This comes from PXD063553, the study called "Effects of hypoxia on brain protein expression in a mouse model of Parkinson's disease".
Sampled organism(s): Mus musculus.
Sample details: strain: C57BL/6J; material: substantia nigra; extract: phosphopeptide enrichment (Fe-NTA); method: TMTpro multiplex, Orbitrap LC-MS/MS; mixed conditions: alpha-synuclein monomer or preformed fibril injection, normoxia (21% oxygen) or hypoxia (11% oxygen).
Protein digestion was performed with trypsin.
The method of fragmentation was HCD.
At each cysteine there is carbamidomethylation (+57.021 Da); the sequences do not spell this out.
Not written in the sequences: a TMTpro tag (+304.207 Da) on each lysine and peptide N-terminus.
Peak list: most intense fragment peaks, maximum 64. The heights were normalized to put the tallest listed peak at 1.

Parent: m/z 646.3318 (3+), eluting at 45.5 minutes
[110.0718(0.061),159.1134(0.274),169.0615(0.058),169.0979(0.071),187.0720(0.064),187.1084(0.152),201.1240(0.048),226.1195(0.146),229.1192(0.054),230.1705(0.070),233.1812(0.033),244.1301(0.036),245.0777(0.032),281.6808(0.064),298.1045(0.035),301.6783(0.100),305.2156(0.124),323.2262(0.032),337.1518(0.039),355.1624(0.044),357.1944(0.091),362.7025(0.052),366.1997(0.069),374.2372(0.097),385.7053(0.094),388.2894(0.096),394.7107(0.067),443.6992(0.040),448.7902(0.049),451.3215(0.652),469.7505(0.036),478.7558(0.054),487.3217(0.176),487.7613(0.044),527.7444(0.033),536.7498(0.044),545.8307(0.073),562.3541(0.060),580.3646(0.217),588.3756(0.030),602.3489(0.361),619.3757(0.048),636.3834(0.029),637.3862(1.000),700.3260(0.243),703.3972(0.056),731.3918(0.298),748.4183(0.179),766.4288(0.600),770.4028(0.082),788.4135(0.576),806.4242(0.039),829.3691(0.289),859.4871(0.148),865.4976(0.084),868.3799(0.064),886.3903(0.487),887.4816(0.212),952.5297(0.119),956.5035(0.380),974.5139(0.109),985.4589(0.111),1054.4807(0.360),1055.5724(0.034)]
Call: S[+79.9663]LDEGVSVEGEK [very strong, 99%]
Mods: phosphorylation on S1
Theoretical neutral mass: 1935.9687 Da
Precursor mass error: +2.5 ppm
Intensity explained: 77%
Cleavages seen: 9 of 11
Protein: Voltage-dependent R-type calcium channel subunit alpha-1E (Cacna1e, Q61290)
Position in protein: 948-959
Fragment matches:
[110.0718(0.061) "?",159.1134(0.274) "VS-CO internal",169.0615(0.058) "EG-H2O internal",169.0979(0.071) "VS-H2O internal",187.0720(0.064) "EG internal",187.1084(0.152) "VS internal",201.1240(0.048) "LD-CO internal",226.1195(0.146) "GVS-H2O internal",229.1192(0.054) "LD internal",230.1705(0.070) "?",233.1812(0.033) "?",244.1301(0.036) "GVS internal",245.0777(0.032) "DE internal",281.6808(0.064) "y2-H2O++",298.1045(0.035) "?",301.6783(0.100) "?",305.2156(0.124) "whole tag",323.2262(0.032) "?",337.1518(0.039) "?",355.1624(0.044) "?",357.1944(0.091) "?",362.7025(0.052) "?",366.1997(0.069) "?",374.2372(0.097) "?",385.7053(0.094) "?",388.2894(0.096) "?",394.7107(0.067) "?",443.6992(0.040) "?",448.7902(0.049) "?",451.3215(0.652) "y1",469.7505(0.036) "?",478.7558(0.054) "?",487.3217(0.176) "b2-H3PO4",487.7613(0.044) "?",527.7444(0.033) "?",536.7498(0.044) "?",545.8307(0.073) "?",562.3541(0.060) "y2-H2O",580.3646(0.217) "y2",588.3756(0.030) "?",602.3489(0.361) "b3-H3PO4",619.3757(0.048) "y3-H2O",636.3834(0.029) "?",637.3862(1.000) "y3",700.3260(0.243) "b3",703.3972(0.056) "?",731.3918(0.298) "b4-H3PO4",748.4183(0.179) "y4-H2O",766.4288(0.600) "y4",770.4028(0.082) "?",788.4135(0.576) "b5-H3PO4",806.4242(0.039) "?",829.3691(0.289) "b4",859.4871(0.148) "?",865.4976(0.084) "y5",868.3799(0.064) "b5-H2O",886.3903(0.487) "b5",887.4816(0.212) "b6-H3PO4",952.5297(0.119) "y6",956.5035(0.380) "?",974.5139(0.109) "b7-H3PO4",985.4589(0.111) "b6",1054.4807(0.360) "b7-H2O",1055.5724(0.034) "?"]